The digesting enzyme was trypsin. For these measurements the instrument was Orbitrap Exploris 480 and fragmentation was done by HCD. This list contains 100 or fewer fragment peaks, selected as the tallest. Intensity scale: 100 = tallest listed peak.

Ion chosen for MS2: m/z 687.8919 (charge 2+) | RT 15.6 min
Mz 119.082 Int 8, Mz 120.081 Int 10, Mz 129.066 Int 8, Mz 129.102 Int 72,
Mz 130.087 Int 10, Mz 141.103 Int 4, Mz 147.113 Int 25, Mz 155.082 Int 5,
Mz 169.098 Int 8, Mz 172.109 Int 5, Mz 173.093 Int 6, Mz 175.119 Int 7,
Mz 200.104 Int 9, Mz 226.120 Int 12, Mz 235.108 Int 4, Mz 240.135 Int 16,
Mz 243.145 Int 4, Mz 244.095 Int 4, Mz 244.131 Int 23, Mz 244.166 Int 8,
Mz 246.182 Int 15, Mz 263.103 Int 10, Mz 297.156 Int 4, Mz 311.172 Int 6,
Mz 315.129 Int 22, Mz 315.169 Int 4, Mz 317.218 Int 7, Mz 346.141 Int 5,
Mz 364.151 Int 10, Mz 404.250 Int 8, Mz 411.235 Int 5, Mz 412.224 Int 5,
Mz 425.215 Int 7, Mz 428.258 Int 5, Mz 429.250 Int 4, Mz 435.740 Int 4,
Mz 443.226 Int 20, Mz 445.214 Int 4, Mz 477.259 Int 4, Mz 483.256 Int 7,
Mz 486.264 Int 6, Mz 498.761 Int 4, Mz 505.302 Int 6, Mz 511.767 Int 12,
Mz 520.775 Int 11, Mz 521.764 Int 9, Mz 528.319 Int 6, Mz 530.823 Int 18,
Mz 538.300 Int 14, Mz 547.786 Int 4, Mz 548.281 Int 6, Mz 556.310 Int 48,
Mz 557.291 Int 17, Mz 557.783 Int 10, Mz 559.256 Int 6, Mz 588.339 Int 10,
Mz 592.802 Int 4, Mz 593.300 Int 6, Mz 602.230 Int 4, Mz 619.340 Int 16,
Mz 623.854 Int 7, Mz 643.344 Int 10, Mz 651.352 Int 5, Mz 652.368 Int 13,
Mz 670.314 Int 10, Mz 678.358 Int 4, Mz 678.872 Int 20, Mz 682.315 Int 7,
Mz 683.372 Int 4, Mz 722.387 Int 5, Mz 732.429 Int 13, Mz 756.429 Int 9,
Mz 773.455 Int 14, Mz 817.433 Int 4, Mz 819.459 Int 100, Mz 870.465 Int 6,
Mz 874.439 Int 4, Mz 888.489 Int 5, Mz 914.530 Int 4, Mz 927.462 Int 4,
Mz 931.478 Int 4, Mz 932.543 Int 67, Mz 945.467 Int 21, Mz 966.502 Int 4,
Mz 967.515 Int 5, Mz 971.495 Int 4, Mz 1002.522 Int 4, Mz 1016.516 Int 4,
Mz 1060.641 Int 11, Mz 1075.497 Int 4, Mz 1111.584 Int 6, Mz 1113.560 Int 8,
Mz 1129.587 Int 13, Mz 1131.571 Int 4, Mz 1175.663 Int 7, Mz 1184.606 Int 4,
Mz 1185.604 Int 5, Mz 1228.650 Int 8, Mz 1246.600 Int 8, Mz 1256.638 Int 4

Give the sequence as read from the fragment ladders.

A neutral mass of 1373.769 Da follows from the precursor at m/z 687.8919 with charge 2+.

Series: y; read from: C-terminus; start: water plus a proton (19.018):
y1 147.113: +128.095 = K
y2 246.182: +99.069 = V
y3 317.218: +71.036 = A
y4 404.250: +87.032 = S
y5 505.302: +101.052 = T
y6 619.340: +114.038 = N
y7 732.429: +113.089 = L/I
y8 819.459: +87.030 = S
y9 932.543: +113.084 = L/I
y10 1060.641: +128.098 = K
y11 1175.663: +115.022 = D
From the last y ion up to MH+: 199.11 = a mass that would fit A + K, or A + Q

b series read N-terminus first; origin at a proton (1.007):
b ion 129.066: +128.059 = a mass that would fit Q, or A + G
b ion 200.104: +71.038 = A
b ion 315.129: +115.025 = D
b ion 443.226: +128.097 = K
b ion 556.310: +113.084 = L/I
b ion 643.344: +87.034 = S
b ion 756.429: +113.085 = L/I
b ion 870.465: +114.036 = N
b ion 1129.587: +259.122 = a mass that would fit C + R, or K + M
b ion 1228.650: +99.063 = V
From the last b ion to the whole peptide (MH+ - H2O): 128.12 = K

What the steps support is [128.059 Da]ADKLSLNTSAVK; they leave the rest open. Any L could be I.

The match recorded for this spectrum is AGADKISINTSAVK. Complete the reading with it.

Gap 128.059 -> AG (128.059)
Whole peptide: calculated 1373.751 Da, measured 1373.769.

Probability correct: 90%
Ions assigned:
- 129.07: b2
- 129.10: y1-H2O
- 130.09: y1-NH3
- 147.11: y1
- 172.11: a3
- 200.10: b3
- 244.10: internal-GAD
- 246.18: y2
- 315.13: b4
- 315.17: internal-ADK
- 317.22: y3
- 404.25: y4
- 425.22: b5-H2O
- 435.74: b9^2
- 443.23: b5
- 477.26: b10-H2O^2
- 486.26: b10^2
- 505.30: y5
- 520.78: b11-H2O^2
- 528.32: a6
- 530.82: y10^2
- 538.30: b6-H2O
- 556.31: b6
- 588.34: y11^2
- 619.34: y6
- 623.85: y12^2
- 643.34: b7
- 652.37: y13^2
- 678.87: precursor-H2O^2
- 732.43: y7
- 756.43: b8
- 819.46: y8
- 870.47: b9
- 914.53: y9-H2O
- 932.54: y9
- 1060.64: y10
- 1111.58: b12-H2O
- 1129.59: b12
- 1175.66: y11
- 1228.65: b13
Likely co-fragmented peptide: KDENDGVIEISR (2+, m/z 687.85): y1 175.12, b2 244.13, y7 773.46, y9 1002.52, y10 1131.57, y11 1246.60